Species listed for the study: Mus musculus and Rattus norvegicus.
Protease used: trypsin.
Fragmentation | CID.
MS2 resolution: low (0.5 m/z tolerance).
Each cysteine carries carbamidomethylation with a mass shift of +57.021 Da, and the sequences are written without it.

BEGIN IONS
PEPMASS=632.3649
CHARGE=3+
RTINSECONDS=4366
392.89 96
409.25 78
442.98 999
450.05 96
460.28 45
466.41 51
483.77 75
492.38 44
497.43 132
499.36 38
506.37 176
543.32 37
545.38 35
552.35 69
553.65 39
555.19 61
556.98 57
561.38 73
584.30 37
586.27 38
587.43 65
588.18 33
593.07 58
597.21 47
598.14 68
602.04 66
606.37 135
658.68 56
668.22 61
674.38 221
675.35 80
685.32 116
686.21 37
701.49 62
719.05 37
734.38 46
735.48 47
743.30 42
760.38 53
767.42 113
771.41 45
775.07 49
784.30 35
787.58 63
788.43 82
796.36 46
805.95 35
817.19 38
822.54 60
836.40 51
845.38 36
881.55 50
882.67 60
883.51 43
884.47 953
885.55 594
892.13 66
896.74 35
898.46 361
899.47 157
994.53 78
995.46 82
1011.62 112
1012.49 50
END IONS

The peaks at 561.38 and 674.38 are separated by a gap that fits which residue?
The two peaks differ by 113.00; this matches leucine or isoleucine (L/I), residue mass 113.08.

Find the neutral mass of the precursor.
In daltons, 1894.073, from (m/z − 1.00728) × 3.

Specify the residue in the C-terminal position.
Lysine (K).

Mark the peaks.
460.28 -> y4 | 561.38 -> y5 | 674.38 -> y6 | 884.47 -> y8 | 442.98 -> y8++ | 606.37 -> y11++ | 735.48 -> y14++ | 685.32 -> b7 | 392.89 -> b8++ | 898.46 -> b9 | 450.05 -> b9++ | 1011.62 -> b10 | 506.37 -> b10++ | 543.32 -> y5-H2O | 767.42 -> b8-NH3 | 497.43 -> b10-H2O++ | 675.35 -> y6 M+1 | 686.21 -> b7 M+1 | 885.55 -> y8 M+1 | 899.47 -> b9 M+1 | 1012.49 -> b10 M+1

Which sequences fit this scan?
QPSITTGVNIPIITELAK
Assignment confidence: confident

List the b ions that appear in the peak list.
b7, b8, b9 and b10.

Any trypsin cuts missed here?
No site was missed.